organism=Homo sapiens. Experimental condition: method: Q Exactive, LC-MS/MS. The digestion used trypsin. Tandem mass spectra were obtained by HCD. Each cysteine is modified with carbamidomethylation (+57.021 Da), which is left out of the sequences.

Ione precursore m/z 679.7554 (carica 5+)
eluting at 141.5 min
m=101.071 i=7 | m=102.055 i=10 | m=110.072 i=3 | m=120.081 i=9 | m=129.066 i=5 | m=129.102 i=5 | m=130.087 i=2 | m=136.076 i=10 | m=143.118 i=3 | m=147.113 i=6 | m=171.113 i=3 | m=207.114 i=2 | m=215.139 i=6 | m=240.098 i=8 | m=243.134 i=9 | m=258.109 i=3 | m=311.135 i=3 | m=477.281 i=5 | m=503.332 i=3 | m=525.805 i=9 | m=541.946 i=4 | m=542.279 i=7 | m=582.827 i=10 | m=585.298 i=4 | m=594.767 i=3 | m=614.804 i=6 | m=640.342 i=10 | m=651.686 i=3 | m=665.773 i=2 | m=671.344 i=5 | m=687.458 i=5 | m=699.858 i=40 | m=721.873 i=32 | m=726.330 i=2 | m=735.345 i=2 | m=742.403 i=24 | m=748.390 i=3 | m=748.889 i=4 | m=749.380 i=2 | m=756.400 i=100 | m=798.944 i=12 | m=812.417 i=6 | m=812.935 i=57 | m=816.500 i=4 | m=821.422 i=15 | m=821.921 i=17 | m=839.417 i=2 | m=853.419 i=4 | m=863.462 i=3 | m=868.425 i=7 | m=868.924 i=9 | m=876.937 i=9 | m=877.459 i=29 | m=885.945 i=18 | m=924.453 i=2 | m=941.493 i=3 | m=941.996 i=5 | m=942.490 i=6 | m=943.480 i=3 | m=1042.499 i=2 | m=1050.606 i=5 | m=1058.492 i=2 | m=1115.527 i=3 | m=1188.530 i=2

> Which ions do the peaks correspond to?
| m/z | ion |
|---|---|
| 101.071 | immonium Q |
| 102.055 | immonium E |
| 110.072 | immonium H |
| 129.102 | y1-H2O+ |
| 130.087 | y1-NH3+ |
| 136.076 | immonium Y |
| 143.118 | internal LG-CO |
| 147.113 | y1+ |
| 171.113 | internal LG |
| 215.139 | internal EL-CO |
| 240.098 | internal EQ-H2O |
| 243.134 | internal EL |
| 258.109 | internal EQ |
| 477.281 | y8++ |
| 503.332 | y4+ |
| 525.805 | y9++ |
| 582.827 | y10++ |
| 614.804 | b10++ |
| 640.342 | y11++ |
| 651.686 | b17+++ |
| 671.344 | b11++ |
| 687.458 | y6+ |
| 699.858 | b12++ |
| 721.873 | y12++ |
| 748.390 | y13-H2O++ |
| 748.889 | y13-NH3++ |
| 756.400 | b13++ |
| 812.417 | y14-H2O++ |
| 812.935 | b14++ |
| 816.500 | y7+ |
| 821.422 | y14++ |
| 821.921 | y14++ isotope |
| 876.937 | y15-H2O++ |
| 877.459 | b15++ |
| 885.945 | y15++ |
| 941.493 | b16++ |
| 941.996 | b16++ isotope |
| 942.490 | y16++ |
| 1050.606 | y9+ |

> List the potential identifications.
SRLNQSQREELGLIEQAYDNPHEALSRIK
Certainty: very high, 99%

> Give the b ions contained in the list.
b10, b11, b12, b13, b14, b15, b16 and b17.